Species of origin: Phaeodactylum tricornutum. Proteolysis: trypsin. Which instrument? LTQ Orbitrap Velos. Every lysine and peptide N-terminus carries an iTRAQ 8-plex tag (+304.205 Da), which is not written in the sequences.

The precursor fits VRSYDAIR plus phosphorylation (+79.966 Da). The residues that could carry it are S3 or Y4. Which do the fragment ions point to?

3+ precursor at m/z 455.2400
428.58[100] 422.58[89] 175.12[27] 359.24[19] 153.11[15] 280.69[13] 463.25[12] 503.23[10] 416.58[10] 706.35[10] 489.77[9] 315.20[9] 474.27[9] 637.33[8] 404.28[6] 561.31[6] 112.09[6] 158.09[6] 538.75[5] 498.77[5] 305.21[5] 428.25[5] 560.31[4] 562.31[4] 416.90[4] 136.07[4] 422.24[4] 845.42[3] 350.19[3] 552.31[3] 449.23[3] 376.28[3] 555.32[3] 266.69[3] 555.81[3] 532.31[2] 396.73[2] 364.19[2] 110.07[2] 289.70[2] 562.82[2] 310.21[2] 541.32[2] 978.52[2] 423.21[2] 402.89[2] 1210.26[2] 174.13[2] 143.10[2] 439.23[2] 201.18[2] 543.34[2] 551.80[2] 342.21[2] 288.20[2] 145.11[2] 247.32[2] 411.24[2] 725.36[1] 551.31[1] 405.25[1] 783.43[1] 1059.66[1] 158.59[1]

The site is S3: VRS[+79.9663]YDAIR. S3 accounts for b3(2+) at 364.19 and y5 at 637.33, which Y4 cannot do.

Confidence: 99%
Annotated peaks:
175.12 y1
288.20 y2
359.24 y3
474.27 y4
637.33 y5
404.28 b1
280.69 b2(2+)
364.19 b3(2+)
503.23 b5(2+)
538.75 b6(2+)
158.09 y1-NH3
342.21 y3-NH3
706.35 y6-H3PO4
543.34 b2-NH3
315.20 b3-H3PO4(2+)
396.73 b4-H3PO4(2+)
978.52 b6-H3PO4
489.77 b6-H3PO4(2+)
376.28 a1
422.58 prec-H3PO4(3+)
449.23 prec-H2O(3+)
112.09 imm. R-NH3
136.07 imm. Y
305.21 whole tag